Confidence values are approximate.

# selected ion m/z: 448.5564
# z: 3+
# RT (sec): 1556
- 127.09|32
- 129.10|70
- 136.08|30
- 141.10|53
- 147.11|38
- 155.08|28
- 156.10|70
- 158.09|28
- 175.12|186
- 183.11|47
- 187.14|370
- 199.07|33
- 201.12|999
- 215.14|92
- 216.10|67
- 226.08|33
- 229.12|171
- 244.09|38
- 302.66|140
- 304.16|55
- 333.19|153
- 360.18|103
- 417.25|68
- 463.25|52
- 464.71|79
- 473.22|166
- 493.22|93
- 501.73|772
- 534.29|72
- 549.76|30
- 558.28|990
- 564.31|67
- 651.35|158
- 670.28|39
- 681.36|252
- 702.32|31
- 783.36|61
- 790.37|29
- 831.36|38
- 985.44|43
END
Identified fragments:
y(1)+ +R 175.12
y(3)+ +SA 333.19
y(5)++ +RD 302.66
y(6)++ +D 360.18
y(8)++ +PE 473.22
y(9)++ +G 501.73
y(10)++ +I 558.28
b(2)+ +DI 229.12
y(1)-NH3+ 158.09
y(4)-NH3++ 216.10
y(6)-NH3+ 702.32
y(7)-NH3+ 831.36
y(8)-NH3++ 464.71
y(9)-NH3+ 985.44
y(9)-NH3++ 493.22
a(2)+ 201.12
internal-GP-CO 127.09
internal-GP 155.08
Peptide candidates: {"DIIGPEDRDSAR": "high"}
Mods: none
Molecular formula: C54H90N18O22
Precursor error: -0.2 ppm
Share of listed intensity explained: 70%
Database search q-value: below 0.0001
Protein: NADH-quinone oxidoreductase subunit C (nuoC, A0AA86AJM8)
Taxon: Sulfurospirillum multivorans
Order not fixed by the main ion series: D1-I2, P5-E6, R8-D9, S10-A11

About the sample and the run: Organisms in this study: Sulfurospirillum multivorans and Sulfurospirillum cavolei NBRC 109482. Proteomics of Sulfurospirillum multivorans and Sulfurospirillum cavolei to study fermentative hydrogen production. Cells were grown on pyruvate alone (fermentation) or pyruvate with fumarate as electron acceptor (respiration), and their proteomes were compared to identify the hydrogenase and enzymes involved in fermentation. The peptides come from proteins digested with trypsin. Measured on Orbitrap Fusion (HCD).